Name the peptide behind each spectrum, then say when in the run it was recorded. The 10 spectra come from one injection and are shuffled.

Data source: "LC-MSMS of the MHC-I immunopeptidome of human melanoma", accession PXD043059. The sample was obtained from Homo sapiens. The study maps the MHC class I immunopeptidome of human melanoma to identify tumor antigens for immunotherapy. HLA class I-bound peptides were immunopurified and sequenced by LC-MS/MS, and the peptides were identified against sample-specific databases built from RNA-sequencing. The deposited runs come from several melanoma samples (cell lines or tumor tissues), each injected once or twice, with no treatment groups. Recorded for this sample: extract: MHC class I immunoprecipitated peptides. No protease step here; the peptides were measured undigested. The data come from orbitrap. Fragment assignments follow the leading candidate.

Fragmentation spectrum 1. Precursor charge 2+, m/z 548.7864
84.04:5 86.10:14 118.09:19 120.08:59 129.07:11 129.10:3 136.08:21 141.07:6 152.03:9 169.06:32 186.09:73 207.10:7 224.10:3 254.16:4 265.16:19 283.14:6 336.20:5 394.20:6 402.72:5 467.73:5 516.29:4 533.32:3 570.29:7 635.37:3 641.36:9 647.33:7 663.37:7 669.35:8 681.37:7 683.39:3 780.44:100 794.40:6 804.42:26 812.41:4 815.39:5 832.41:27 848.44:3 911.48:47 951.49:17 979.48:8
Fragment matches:
| m/z | ion |
|---|---|
| 118.09 | y1 +V |
| 265.16 | y2 +F |
| 683.39 | y5 +RVY |
| 780.44 | y6 +P |
| 911.48 | y7 +M |
| 186.09 | b2 +GQ |
| 570.29 | b5 +MPR |
| 669.35 | b6 +V |
| 832.41 | b7 +Y |
| 979.48 | b8 +F |
| 169.06 | b2-NH3 |
| 815.39 | b7-NH3 |
| 641.36 | a6 |
| 804.42 | a7 |
| 951.49 | a8 |
| 254.16 | int PR |
| 516.29 | int PRVY |
| 663.37 | int PRVYF |
| 84.04 | imm. Q-NH3 |
| 120.08 | imm. F |
| 136.08 | imm. Y |
Match: GQMPRVYFV, 0.99
tR = 76.7 min

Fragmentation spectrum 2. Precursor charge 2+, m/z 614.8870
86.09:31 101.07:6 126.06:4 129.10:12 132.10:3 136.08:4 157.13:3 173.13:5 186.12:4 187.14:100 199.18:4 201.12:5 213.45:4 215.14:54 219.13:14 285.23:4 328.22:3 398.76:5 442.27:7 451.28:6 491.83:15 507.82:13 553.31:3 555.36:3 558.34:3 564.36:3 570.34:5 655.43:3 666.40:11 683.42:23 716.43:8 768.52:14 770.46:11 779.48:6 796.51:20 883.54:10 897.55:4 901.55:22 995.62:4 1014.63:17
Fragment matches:
| m/z | ion |
|---|---|
| 132.10 | y1 +L |
| 219.13 | y2 +S |
| 716.43 | y6 |
| 901.55 | y8 +GK |
| 451.28 | y8^2 |
| 1014.63 | y9 +I |
| 507.82 | y9^2 |
| 564.36 | y10^2 +L |
| 215.14 | b2 +TL |
| 328.22 | b3 +I |
| 897.55 | b8 |
| 201.12 | y2-H2O |
| 442.27 | y4-H2O |
| 883.54 | y8-H2O |
| 555.36 | y10-H2O^2 |
| 187.14 | a2 |
| 186.12 | int GK |
| 86.09 | imm. L/I |
| 101.07 | imm. Q |
Match: TLIGKKQQISL, 0.99
tR = 55.0 min

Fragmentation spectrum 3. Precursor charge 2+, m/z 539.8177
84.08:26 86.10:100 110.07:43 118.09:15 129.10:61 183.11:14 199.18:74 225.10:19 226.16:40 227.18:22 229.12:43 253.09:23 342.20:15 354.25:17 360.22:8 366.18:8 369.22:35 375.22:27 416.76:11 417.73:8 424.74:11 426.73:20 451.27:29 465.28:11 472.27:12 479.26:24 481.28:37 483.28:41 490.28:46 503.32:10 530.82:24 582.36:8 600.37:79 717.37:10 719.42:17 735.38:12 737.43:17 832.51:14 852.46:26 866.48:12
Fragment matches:
| m/z | ion |
|---|---|
| 118.09 | y1 +V |
| 375.22 | y3 +KE |
| 503.32 | y4 +K |
| 600.37 | y5 +P |
| 737.43 | y6 +H |
| 369.22 | y6^2 |
| 852.46 | y7 +D |
| 426.73 | y7^2 |
| 227.18 | b2 +LL |
| 342.20 | b3 +D |
| 479.26 | b4 +H |
| 832.51 | b7 +PKK |
| 416.76 | b7^2 |
| 481.28 | b8^2 +E |
| 229.12 | y2-H2O |
| 582.36 | y5-H2O |
| 719.42 | y6-H2O |
| 360.22 | y6-H2O^2 |
| 417.73 | y7-H2O^2 |
| 472.27 | b8-H2O^2 |
| 199.18 | a2 |
| 451.27 | a4 |
| 530.82 | prec-H2O^2 |
| 225.10 | int DH-CO |
| 226.16 | int PK |
| 253.09 | int DH |
| 354.25 | int PKK |
| 366.18 | int LDH |
| 84.08 | imm. K-NH3 |
| 86.10 | imm. L/I |
| 110.07 | imm. H |
Match: LLDHPKKEV, 0.99
tR = 28.7 min

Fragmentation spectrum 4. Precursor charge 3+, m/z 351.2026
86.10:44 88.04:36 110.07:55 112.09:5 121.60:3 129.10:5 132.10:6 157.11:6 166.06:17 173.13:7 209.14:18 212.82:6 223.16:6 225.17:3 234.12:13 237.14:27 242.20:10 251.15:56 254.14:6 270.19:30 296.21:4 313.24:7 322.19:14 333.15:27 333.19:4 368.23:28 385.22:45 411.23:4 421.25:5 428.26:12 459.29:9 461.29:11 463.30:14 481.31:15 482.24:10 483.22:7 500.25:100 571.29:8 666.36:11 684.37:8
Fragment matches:
| m/z | ion |
|---|---|
| 132.10 | y1 +L |
| 368.23 | y3 +HV |
| 481.31 | y4 +I |
| 270.19 | b2 +RL |
| 385.22 | b3 +D |
| 500.25 | b4 +D |
| 571.29 | b5 +A |
| 684.37 | b6 +I |
| 463.30 | y4-H2O |
| 482.24 | b4-H2O |
| 483.22 | b4-NH3 |
| 666.36 | b6-H2O |
| 242.20 | a2 |
| 209.14 | int HV-CO |
| 223.16 | int IH-CO |
| 237.14 | int HV |
| 251.15 | int IH |
| 322.19 | int AIH |
| 421.25 | int AIHV |
| 86.10 | imm. L/I |
| 88.04 | imm. D |
| 110.07 | imm. H |
| 112.09 | imm. R-NH3 |
Match: RLDDAIHVL, 0.99
tR = 65.9 min

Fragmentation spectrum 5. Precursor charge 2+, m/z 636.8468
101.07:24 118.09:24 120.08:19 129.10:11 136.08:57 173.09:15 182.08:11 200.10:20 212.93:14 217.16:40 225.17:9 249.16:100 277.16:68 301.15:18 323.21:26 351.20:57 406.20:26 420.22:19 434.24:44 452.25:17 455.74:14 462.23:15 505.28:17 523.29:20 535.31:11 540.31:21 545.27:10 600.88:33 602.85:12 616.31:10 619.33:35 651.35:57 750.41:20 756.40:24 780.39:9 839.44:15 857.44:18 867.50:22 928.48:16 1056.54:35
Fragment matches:
| m/z | ion |
|---|---|
| 118.09 | y1 +V |
| 217.16 | y2 +V |
| 867.50 | y9 |
| 277.16 | b2 +YL |
| 406.20 | b3 +E |
| 756.40 | b7 |
| 857.44 | b8 +T |
| 928.48 | b9 +A |
| 1056.54 | b10 +Q |
| 839.44 | b8-H2O |
| 249.16 | a2 |
| 173.09 | int TA |
| 200.10 | int AQ |
| 301.15 | int TAQ |
| 351.20 | int PGPV |
| 452.25 | int PGPVT |
| 523.29 | int PGPVTA |
| 101.07 | imm. Q |
| 136.08 | imm. Y |
Match: YLEPGPVTAQVV, 0.99
tR = 79.3 min

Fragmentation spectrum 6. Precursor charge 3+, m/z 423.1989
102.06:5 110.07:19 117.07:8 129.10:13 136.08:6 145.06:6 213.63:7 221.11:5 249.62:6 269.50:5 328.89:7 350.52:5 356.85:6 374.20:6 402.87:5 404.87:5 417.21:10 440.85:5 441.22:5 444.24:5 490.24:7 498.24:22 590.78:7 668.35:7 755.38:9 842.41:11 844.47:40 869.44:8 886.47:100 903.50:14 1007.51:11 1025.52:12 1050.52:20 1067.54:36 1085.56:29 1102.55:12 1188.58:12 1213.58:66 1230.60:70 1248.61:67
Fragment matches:
| m/z | ion |
|---|---|
| 441.22 | y3 +HRE |
| 221.11 | y3^2 |
| 498.24 | y4 +G |
| 249.62 | y4^2 |
| 668.35 | y6 +GL |
| 755.38 | y7 +S |
| 842.41 | y8 +S |
| 490.24 | y9^2 +H |
| 590.78 | y12^2 +GSG |
| 145.06 | b2 +SG |
| 117.07 | a2 |
| 102.06 | imm. E |
| 110.07 | imm. H |
Match: SGSGHSSGLGHRE, 0.99
tR = 11.5 min

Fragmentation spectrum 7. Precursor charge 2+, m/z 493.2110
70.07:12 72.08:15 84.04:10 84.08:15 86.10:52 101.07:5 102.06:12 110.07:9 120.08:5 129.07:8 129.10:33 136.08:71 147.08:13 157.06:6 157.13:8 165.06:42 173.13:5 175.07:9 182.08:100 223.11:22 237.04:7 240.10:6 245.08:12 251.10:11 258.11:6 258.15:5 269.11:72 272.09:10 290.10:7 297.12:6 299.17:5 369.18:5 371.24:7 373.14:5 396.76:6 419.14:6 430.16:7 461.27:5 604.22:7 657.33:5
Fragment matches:
| m/z | ion |
|---|---|
| 182.08 | y1 +Y |
| 269.11 | y2 +S |
| 175.07 | b2 +SS |
| 290.10 | b3 +D |
| 419.14 | b4 +E |
| 604.22 | b6 +QG |
| 251.10 | y2-H2O |
| 157.06 | b2-H2O |
| 272.09 | b3-H2O |
| 147.08 | a2 |
| 240.10 | int EQ-H2O |
| 245.08 | int DE |
| 258.11 | int EQ |
| 258.15 | int GLS |
| 299.17 | int QGL |
| 373.14 | int DEQ |
| 430.16 | int DEQG |
| 84.04 | imm. E-H2O |
| 86.10 | imm. L/I |
| 101.07 | imm. Q |
| 102.06 | imm. E |
| 136.08 | imm. Y |
Match: SSDEQGLSY, 0.99
tR = 47.9 min

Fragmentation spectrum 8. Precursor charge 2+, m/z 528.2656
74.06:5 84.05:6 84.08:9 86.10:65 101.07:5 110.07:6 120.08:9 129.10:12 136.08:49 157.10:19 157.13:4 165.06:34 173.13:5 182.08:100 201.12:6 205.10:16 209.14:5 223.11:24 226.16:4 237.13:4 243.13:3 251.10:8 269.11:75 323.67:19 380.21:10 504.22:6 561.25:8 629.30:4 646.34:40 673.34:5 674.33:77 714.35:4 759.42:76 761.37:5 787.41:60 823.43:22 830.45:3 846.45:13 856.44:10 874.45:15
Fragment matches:
| m/z | ion |
|---|---|
| 182.08 | y1 +Y |
| 269.11 | y2 +S |
| 823.43 | y7 |
| 504.22 | b4 |
| 561.25 | b5 +G |
| 674.33 | b6 +L |
| 787.41 | b7 +I |
| 874.45 | b8 +S |
| 251.10 | y2-H2O |
| 856.44 | b8-H2O |
| 74.06 | a1 |
| 205.10 | a2 |
| 646.34 | a6 |
| 759.42 | a7 |
| 846.45 | a8 |
| 173.13 | int IS-CO |
| 201.12 | int IS |
| 86.10 | imm. L/I |
| 136.08 | imm. Y |
Match: TMDRGLISY, 0.99
tR = 62.1 min

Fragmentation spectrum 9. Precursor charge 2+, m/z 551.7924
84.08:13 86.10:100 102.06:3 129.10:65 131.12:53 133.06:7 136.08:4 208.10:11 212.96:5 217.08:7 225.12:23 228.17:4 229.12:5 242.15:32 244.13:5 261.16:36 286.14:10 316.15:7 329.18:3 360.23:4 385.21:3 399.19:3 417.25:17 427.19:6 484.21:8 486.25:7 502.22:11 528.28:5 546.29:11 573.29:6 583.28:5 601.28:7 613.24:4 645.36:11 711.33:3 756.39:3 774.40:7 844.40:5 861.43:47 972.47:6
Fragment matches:
| m/z | ion |
|---|---|
| 133.06 | y1 +N |
| 261.16 | y2 +K |
| 360.23 | y3 +V |
| 417.25 | y4 +G |
| 546.29 | y5 +E |
| 645.36 | y6 +V |
| 774.40 | y7 +E |
| 861.43 | y8 +S |
| 242.15 | b2 +LQ |
| 329.18 | b3 +S |
| 244.13 | y2-NH3 |
| 528.28 | y5-H2O |
| 756.39 | y7-H2O |
| 844.40 | y8-NH3 |
| 972.47 | y9-NH3 |
| 486.25 | y9-H2O^2 |
| 225.12 | b2-NH3 |
| 217.08 | int SE |
| 228.17 | int VK |
| 229.12 | int EV |
| 286.14 | int VEG |
| 316.15 | int SEV |
| 385.21 | int VEGV |
| 84.08 | imm. K-NH3 |
| 86.10 | imm. L/I |
| 102.06 | imm. E |
Match: LQSEVEGVKN, 0.99
tR = 35.3 min

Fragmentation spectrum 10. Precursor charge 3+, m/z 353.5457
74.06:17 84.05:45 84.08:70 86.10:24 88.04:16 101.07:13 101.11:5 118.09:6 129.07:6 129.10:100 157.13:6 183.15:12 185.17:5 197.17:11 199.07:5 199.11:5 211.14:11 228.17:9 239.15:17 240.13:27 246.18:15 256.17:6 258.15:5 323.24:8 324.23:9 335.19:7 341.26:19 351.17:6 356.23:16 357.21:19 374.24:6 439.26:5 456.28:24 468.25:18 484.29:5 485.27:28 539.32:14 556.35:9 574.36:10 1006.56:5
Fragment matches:
| m/z | ion |
|---|---|
| 118.09 | y1 +V |
| 246.18 | y2 +K |
| 374.24 | y3 +Q |
| 228.17 | b2 +KV |
| 341.26 | b3 +I |
| 456.28 | b4 +D |
| 356.23 | y3-H2O |
| 357.21 | y3-NH3 |
| 484.29 | y4-H2O |
| 485.27 | y4-NH3 |
| 211.14 | b2-NH3 |
| 323.24 | b3-H2O |
| 324.23 | b3-NH3 |
| 439.26 | b4-NH3 |
| 539.32 | b5-H2O |
| 101.11 | a1 |
| 84.05 | imm. Q-NH3 |
| 84.08 | imm. K-NH3 |
| 86.10 | imm. L/I |
| 88.04 | imm. D |
| 101.07 | imm. Q |
Match: KVIDTQQKV, 0.99
tR = 30.7 min